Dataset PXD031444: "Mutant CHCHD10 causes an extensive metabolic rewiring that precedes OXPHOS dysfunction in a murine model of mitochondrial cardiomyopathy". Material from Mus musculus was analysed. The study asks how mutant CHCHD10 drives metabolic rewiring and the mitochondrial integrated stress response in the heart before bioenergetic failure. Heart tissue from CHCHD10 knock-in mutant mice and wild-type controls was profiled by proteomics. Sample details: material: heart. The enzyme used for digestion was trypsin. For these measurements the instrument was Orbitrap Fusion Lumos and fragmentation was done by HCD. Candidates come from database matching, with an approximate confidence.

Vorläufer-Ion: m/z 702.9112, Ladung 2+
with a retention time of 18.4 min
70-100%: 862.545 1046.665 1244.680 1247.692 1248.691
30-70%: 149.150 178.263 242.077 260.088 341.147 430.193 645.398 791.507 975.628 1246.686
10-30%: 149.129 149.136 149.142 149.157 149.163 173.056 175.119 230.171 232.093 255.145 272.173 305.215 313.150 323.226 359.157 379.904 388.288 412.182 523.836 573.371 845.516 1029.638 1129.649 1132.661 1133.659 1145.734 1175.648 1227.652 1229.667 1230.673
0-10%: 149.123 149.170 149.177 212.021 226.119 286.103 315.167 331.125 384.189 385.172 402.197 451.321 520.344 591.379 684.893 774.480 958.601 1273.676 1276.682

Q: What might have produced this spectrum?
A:
#1 DGSVAIASK[+304.2071]PR | 0.99

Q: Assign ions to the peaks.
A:
175.119: y1 +R
272.173: y2 +P
791.507: y4 +SK[+304.2071]
862.545: y5 +A
975.628: y6 +I
1046.665: y7 +A
523.836: y7^2
1145.734: y8 +V
573.371: y8^2
645.398: y10^2 +GS
173.056: b2 +DG
260.088: b3 +S
359.157: b4 +V
430.193: b5 +A
1133.659: b9
255.145: y2-NH3
774.480: y4-NH3
845.516: y5-NH3
958.601: y6-NH3
1029.638: y7-NH3
242.077: b3-H2O
341.147: b4-H2O
412.182: b5-H2O
232.093: a3
402.197: a5
315.167: internal GSVA
520.344: internal SK[+304.2071]
591.379: internal ASK[+304.2071]
305.215: intact tag

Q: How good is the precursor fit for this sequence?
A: Calculation gives m/z 702.9101, hence an error of +1.5 ppm.

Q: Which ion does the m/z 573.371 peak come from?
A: m/z: 573.371 | Ion: y8^2 | Description: the last 8 residues (VAIASKPR), charge 2+

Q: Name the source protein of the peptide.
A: Succinyl-CoA:3-ketoacid coenzyme A transferase 1, mitochondrial (Oxct1, Q9D0K2), residues 177 to 187.

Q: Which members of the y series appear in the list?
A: y1, y2, y4, y5, y6, y7, y8 and y10.